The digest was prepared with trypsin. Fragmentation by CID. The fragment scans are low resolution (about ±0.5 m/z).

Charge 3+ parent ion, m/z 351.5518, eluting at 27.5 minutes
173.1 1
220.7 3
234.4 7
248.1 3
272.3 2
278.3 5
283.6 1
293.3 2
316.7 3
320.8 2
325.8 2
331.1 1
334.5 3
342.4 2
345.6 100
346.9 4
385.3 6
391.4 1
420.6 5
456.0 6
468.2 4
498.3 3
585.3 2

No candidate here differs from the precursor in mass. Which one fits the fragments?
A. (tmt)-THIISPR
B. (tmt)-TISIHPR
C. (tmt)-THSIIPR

Chosen: C ((tmt)-THSIIPR). Compare the matched b and y ions: 7 for A, 3 for B and 11 for C.

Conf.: 98%
Ions assigned: 272.3 is y2; 278.3 is b3²⁺; 325.8 is b4-H2O²⁺; 345.6 is precursor-H2O³⁺; 385.3 is y3; 468.2 is b2; 498.3 is y4; 585.3 is y5